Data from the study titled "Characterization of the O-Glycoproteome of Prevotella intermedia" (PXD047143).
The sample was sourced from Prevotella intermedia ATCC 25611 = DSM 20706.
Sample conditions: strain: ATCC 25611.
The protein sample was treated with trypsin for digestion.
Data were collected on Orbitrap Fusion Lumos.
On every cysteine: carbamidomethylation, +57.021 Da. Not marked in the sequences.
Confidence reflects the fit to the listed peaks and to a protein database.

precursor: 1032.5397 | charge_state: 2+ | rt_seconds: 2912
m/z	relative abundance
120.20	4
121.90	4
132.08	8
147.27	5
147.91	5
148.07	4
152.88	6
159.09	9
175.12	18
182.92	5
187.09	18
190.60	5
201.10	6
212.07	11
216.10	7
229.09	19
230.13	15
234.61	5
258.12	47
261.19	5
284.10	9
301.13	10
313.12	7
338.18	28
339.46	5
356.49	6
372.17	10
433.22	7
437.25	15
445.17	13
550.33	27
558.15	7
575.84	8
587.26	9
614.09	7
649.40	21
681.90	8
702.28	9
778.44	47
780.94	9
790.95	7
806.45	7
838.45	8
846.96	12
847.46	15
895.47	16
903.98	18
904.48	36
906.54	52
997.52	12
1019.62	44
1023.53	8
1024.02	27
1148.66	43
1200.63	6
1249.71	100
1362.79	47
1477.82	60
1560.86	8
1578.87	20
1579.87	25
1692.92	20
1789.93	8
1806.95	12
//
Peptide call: AWNNTDLTELKEVLVYR (prob. 99%)
Modified residues: none
Elemental formula: C93H146N24O29
Calculated monoisotopic mass: 2063.0688 Da
Intensity explained: 84%
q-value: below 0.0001
Measured neutral mass: 2063.065 Da
Order not fixed by the main ion series: A1-W2
Peak identities: 159.09 (immonium W) | 175.12 (y1) | 201.10 (int. NN-CO) | 216.10 (int. NT) | 229.09 (int. NN) | 230.13 (a2) | 258.12 (b2) | 301.13 (int. WN) | 338.18 (y2) | 372.17 (b3) | 437.25 (y3) | 445.17 (int. NNTD) | 550.33 (y4) | 587.26 (b5) | 649.40 (y5) | 681.90 (y11 2+) | 702.28 (b6) | 778.44 (y6) | 780.94 (y13-H2O 2+) | 838.45 (y14-NH3 2+) | 846.96 (y14 2+) | 847.46 (y14 2+ isotope) | 895.47 (y15-NH3 2+) | 903.98 (y15 2+) | 904.48 (y15 2+ isotope) | 906.54 (y7) | 1019.62 (y8) | 1023.53 (precursor-H2O 2+) | 1024.02 (precursor-NH3 2+) | 1148.66 (y9) | 1249.71 (y10) | 1362.79 (y11) | 1477.82 (y12) | 1560.86 (y13-H2O) | 1578.87 (y13) | 1579.87 (y13 isotope) | 1692.92 (y14) | 1789.93 (y15-NH3) | 1806.95 (y15)